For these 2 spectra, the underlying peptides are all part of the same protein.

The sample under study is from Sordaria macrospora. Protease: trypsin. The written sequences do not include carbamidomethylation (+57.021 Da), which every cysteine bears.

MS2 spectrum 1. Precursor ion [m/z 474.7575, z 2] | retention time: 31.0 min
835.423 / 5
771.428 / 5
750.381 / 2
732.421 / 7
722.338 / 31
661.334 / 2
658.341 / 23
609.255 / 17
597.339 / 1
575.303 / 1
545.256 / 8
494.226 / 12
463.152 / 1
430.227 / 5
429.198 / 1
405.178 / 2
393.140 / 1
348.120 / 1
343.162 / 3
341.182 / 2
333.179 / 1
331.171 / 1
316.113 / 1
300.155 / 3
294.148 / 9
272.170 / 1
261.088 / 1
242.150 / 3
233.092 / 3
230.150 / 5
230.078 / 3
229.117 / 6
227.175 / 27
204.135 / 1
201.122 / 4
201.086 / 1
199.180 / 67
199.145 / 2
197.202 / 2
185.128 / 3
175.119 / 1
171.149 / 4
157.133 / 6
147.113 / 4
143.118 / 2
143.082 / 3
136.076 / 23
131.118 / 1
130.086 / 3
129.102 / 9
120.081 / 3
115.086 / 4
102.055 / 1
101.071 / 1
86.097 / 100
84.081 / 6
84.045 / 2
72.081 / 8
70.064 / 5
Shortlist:
1. LLLDAEM(ox)K (prob. 99%)
Fragment annotation: y1 at 147.113; y2 at 294.148; y4 at 494.226; y5 at 609.255; y6 at 722.338; y7 at 835.423; b2 at 227.175; y1-H2O at 129.102; y1-NH3 at 130.086; y2-CH4SO at 230.150; y3-H2O at 405.178; y4-CH4SO at 430.227; y5-CH4SO at 545.256; y6-CH4SO at 658.341; y7-CH4SO at 771.428; a2 at 199.180; internal-AE at 201.086; internal-LD-CO at 201.122; internal-LD at 229.117; internal-LDA at 300.155; internal-DAE at 316.113; internal-AEM(ox) at 348.120; internal-LDAE at 429.198; internal-DAEM(ox) at 463.152; imm E-H2O at 84.045; imm K-NH3 at 84.081; imm L/I at 86.097; imm E at 102.055

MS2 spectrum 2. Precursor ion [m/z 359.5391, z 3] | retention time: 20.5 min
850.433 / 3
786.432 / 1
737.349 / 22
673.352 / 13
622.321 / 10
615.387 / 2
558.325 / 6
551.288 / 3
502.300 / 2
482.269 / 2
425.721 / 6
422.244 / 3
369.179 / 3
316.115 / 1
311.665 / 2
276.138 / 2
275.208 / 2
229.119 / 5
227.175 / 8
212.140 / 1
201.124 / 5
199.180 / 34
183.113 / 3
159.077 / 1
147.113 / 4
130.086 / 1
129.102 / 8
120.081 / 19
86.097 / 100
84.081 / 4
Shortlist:
1. LLLDAEM(ox)KK (prob. 99%)
Fragment annotation: y1 at 147.113; y2 at 275.208; y3 at 422.244; y4 at 551.288; y5 at 622.321; y5++ at 311.665; y6 at 737.349; y6++ at 369.179; y7 at 850.433; y7++ at 425.721; b2 at 227.175; y1-H2O at 129.102; y1-NH3 at 130.086; y5-CH4SO at 558.325; y6-CH4SO at 673.352; y7-CH4SO at 786.432; a2 at 199.180; internal-LD-CO at 201.124; internal-LD at 229.119; internal-M(ox)K at 276.138; internal-DAE at 316.115; imm K-NH3 at 84.081; imm L/I at 86.097

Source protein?
Glutathione S-transferase (SMACR_07466, A0A8S8ZD03).

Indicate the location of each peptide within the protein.
LLLDAEMK (183-190), LLLDAEMKK (183-191).

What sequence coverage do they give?
That is 9 of 229 residues, so 4%.